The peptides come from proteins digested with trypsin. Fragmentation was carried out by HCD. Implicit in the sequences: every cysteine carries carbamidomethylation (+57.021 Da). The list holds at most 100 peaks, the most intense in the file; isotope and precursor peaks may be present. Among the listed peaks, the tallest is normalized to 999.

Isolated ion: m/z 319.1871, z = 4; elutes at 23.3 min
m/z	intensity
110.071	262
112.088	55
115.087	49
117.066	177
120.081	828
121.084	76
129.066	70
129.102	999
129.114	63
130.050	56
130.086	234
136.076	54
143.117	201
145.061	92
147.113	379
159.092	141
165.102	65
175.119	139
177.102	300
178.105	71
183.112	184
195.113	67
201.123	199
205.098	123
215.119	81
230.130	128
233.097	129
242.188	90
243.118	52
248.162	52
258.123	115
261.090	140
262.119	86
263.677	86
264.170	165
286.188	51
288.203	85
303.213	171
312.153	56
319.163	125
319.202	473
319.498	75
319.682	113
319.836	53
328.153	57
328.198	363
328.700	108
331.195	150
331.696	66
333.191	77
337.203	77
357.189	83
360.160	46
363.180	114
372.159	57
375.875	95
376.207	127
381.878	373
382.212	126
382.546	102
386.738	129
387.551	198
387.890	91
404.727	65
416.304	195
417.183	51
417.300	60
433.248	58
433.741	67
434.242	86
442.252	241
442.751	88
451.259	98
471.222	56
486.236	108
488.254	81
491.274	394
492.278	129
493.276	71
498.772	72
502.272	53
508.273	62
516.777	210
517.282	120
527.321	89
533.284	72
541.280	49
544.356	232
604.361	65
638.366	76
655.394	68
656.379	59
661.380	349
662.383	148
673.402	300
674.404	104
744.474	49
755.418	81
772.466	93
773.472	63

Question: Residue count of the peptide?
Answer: It has 10 residues.

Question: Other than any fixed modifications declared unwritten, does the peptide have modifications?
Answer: No, there is none to report.

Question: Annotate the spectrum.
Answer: 147.113 is y1 +K; 303.213 is y2 +R; 416.304 is y3 +L; 544.356 is y4 +Q; 673.402 is y5 +E; 337.203 is y5 2+; 772.466 is y6 +V; 386.738 is y6 2+; 451.259 is y7 2+ +E; 516.777 is y8 2+ +M; 387.551 is y9 3+ +K; 242.188 is b2 +LK; 502.272 is b4 +ME; 129.102 is y1-H2O; 130.086 is y1-NH3; 286.188 is y2-NH3; 527.321 is y4-NH3; 264.170 is y4-NH3 2+; 655.394 is y5-H2O; 656.379 is y5-NH3; 328.198 is y5-H2O 2+; 442.252 is y7-H2O 2+; 508.273 is y8-NH3 2+; 360.160 is int(MEV); 488.254 is int(KMEV); 112.088 is imm(R-NH3); 129.114 is imm(R); 328.700 is y5-H2O 2+ isotope; 442.751 is y7-H2O 2+ isotope; 517.282 is y8 2+ isotope; 674.404 is y5 isotope; 773.472 is y6 isotope

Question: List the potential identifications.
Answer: LKMEVEQLRK 0.99